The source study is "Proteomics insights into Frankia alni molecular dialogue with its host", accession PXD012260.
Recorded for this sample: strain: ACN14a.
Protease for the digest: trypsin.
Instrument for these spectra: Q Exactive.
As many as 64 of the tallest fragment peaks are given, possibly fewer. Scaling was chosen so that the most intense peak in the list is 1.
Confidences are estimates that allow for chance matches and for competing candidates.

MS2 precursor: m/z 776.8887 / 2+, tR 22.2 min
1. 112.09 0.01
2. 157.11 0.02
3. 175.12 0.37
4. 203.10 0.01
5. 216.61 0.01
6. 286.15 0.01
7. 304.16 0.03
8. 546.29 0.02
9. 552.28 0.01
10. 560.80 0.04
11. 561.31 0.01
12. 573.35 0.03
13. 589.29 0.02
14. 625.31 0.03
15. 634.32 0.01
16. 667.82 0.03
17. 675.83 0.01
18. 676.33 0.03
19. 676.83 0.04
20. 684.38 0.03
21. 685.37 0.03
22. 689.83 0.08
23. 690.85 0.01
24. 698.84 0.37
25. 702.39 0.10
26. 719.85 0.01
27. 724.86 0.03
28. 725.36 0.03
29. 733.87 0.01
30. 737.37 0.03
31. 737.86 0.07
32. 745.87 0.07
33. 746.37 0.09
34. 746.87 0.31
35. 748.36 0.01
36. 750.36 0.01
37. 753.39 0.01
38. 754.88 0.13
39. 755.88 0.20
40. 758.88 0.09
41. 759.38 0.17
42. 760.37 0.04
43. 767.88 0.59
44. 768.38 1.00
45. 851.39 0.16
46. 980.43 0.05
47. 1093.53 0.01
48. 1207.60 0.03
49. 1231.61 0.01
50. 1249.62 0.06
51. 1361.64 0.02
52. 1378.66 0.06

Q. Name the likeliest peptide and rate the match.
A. TTTERFDELRER
Match confidence: almost certain

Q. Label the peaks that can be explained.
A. 112.09: imm. R-NH3, 157.11: y1-H2O, 175.12: y1, 203.10: b2, 286.15: y2-H2O, 304.16: y2, 552.28: y8-NH3^2+, 560.80: y8^2+, 573.35: y4, 589.29: b5, 625.31: b10^2+, 684.38: y5-H2O, 689.83: b11^2+, 702.39: y5, 767.88: precursor-H2O^2+, 768.38: precursor-NH3^2+, 851.39: b7, 980.43: b8, 1231.61: b10-H2O, 1249.62: b10, 1361.64: b11-NH3, 1378.66: b11

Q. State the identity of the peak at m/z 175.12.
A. The ion y1 gives the peak at m/z 175.12; it corresponds to the last residue (R), charge 1+.